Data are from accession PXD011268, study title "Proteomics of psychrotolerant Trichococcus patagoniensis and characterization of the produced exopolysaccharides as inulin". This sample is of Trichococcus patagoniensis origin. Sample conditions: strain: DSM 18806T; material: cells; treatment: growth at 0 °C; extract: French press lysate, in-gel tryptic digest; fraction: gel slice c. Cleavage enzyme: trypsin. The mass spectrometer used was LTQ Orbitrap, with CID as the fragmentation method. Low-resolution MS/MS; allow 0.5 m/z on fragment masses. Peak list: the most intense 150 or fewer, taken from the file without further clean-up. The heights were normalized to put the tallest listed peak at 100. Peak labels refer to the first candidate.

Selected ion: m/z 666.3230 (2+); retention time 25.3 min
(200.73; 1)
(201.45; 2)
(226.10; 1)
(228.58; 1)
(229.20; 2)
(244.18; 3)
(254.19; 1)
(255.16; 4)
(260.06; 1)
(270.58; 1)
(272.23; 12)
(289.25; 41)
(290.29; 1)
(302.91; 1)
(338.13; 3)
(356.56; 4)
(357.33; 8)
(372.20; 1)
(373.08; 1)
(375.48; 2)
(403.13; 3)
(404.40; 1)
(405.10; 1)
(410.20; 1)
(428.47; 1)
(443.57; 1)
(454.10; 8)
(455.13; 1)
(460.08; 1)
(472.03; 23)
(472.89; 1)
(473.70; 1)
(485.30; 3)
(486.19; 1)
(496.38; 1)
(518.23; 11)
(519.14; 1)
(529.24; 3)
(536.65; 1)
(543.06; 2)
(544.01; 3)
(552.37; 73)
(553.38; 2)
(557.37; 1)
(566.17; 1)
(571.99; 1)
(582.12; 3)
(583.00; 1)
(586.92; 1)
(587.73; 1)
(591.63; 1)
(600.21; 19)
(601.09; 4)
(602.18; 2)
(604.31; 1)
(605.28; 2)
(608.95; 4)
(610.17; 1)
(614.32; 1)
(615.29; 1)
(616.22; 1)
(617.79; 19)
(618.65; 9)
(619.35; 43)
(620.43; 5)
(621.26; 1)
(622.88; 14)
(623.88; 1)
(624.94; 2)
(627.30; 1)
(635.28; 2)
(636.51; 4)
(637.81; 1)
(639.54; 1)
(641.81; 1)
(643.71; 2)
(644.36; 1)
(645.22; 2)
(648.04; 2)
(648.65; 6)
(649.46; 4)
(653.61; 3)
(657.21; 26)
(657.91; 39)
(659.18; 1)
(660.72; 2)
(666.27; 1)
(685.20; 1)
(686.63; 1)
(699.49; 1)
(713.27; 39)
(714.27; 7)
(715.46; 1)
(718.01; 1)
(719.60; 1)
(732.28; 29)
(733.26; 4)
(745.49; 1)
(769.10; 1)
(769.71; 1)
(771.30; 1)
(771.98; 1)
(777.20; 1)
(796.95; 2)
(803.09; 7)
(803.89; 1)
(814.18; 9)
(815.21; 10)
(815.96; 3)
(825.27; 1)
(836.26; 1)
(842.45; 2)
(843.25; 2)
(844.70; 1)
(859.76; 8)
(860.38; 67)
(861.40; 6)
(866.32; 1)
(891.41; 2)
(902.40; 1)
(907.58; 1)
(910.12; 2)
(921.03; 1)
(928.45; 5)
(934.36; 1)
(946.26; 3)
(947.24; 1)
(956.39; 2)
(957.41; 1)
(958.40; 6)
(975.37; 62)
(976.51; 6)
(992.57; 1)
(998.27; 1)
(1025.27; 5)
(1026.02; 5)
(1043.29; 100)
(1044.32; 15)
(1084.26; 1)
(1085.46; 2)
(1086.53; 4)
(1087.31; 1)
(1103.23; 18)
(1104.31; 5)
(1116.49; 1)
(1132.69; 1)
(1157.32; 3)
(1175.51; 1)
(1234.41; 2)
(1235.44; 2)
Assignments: 1043.29 = b10+, 552.37 = y10++, 860.38 = y8+, 975.37 = y9+, 619.35 = y5+, 289.25 = y2+, 713.27 = b7+, 732.28 = y6+, 657.21 = precursor-H2O++, 472.03 = b4+, 617.79 = y11++, 600.21 = b6+, 1103.23 = y10+, 1044.32 = b10+ isotope, 272.23 = y2-NH3+, 518.23 = y4+, 814.18 = b8+, 357.33 = b3+ or b7++, 454.10 = b4-H2O+, 976.51 = y9+ isotope, 861.40 = y8+ isotope, 958.40 = y9-NH3+, 1104.31 = y10+ isotope, 1025.27 = b10-H2O+, 928.45 = b9+, 620.43 = y5+ isotope, 601.09 = b6+ isotope, 733.26 = y6+ isotope, 1086.53 = y10-NH3+, 529.24 = b5+, 582.12 = b6-H2O+, 1157.32 = b11+, 843.25 = y8-NH3+, 583.00 = b6-H2O+ isotope, 472.89 = b4+ isotope, 519.14 = y4+ isotope
Best match: PMKDGAITNDNR (99%)
PTMs: none
Chemical formula: C53H90N18O20S
Monoisotopic mass: 1330.6299 Da
Precursor mass error: +1.1 ppm
Intensity explained: 72%
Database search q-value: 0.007
Protein: Phosphoglycerate kinase (pgk, A0A2T5IN96)
Location: 25-36
Taxon: Trichococcus patagoniensis
Observed mass: 1330.631 Da
Peptide ends: one end was not made by the enzyme